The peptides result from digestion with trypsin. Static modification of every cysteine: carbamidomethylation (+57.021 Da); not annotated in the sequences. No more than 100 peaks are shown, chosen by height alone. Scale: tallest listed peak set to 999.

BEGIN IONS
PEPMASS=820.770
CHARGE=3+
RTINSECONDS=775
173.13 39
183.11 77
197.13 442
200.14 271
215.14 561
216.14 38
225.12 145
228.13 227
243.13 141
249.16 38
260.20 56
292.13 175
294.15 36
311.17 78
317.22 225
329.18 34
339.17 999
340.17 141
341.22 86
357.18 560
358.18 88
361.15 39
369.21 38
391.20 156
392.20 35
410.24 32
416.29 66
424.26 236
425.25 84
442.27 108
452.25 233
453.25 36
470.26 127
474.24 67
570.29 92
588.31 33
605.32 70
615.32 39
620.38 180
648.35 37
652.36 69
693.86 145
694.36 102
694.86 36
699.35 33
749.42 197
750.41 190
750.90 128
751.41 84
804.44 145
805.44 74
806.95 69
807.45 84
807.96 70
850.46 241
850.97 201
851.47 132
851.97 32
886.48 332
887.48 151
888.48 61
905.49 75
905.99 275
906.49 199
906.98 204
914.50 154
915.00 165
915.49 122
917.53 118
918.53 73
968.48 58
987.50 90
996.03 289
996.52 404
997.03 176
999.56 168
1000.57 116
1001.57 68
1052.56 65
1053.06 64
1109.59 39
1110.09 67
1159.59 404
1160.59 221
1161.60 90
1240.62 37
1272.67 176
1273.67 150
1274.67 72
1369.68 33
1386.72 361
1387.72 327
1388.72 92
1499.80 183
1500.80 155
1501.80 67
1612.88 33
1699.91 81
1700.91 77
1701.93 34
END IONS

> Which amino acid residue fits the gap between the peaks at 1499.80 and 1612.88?
The interval measures 113.08 and matches leucine or isoleucine (L/I), residue mass 113.08.

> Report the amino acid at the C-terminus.
K = lysine.

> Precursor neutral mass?
A neutral mass of 2459.288 Da follows from (m/z − 1.00728) × 3.

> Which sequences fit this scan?
* EINLYQSLLNLCLHEGFVGIK	99%

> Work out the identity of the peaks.
260.20 y(2), 317.22 y(3), 416.29 y(4), 620.38 y(6), 749.42 y(7), 886.48 y(8), 999.56 y(9), 1159.59 y(10), 1272.67 y(11), 1386.72 y(12), 693.86 y(12)++, 1499.80 y(13), 750.41 y(13)++, 1612.88 y(14), 806.95 y(14)++, 1699.91 y(15), 850.46 y(15)++, 914.50 y(16)++, 996.03 y(17)++, 1052.56 y(18)++, 1109.59 y(19)++, 243.13 b(2), 357.18 b(3), 470.26 b(4), 1369.68 y(12)-NH3, 905.49 y(16)-H2O++, 905.99 y(16)-NH3++, 987.50 y(17)-NH3++, 225.12 b(2)-H2O, 339.17 b(3)-H2O, 452.25 b(4)-H2O, 615.32 b(5)-H2O, 215.14 a(2), 329.18 a(3), 442.27 a(4), 200.14 IN-CO internal, 228.13 IN internal, 292.13 YQ internal, 341.22 INL internal, 391.20 NLY internal, 216.14 a(2) 13C, 340.17 b(3)-H2O 13C, 358.18 b(3) 13C, 392.20 NLY internal 13C, 453.25 b(4)-H2O 13C, 694.36 y(12)++ 13C, 694.86 y(12)++ 13C2, 807.45 y(14)++ 13C, 807.96 y(14)++ 13C2, 850.97 y(15)++ 13C, 851.47 y(15)++ 13C2, 851.97 y(15)++ 13C3, 887.48 y(8) 13C, 906.49 y(16)-NH3++ 13C, 906.98 y(16)-NH3++ 13C2, 915.00 y(16)++ 13C, 996.52 y(17)++ 13C, 997.03 y(17)++ 13C2, 1000.57 y(9) 13C, 1001.57 y(9) 13C2, 1053.06 y(18)++ 13C, 1110.09 y(19)++ 13C, 1160.59 y(10) 13C, 1161.60 y(10) 13C2, 1273.67 y(11) 13C, 1274.67 y(11) 13C2, 1387.72 y(12) 13C, 1388.72 y(12) 13C2, 1500.80 y(13) 13C, 1501.80 y(13) 13C2, 1700.91 y(15) 13C, 1701.93 y(15) 13C2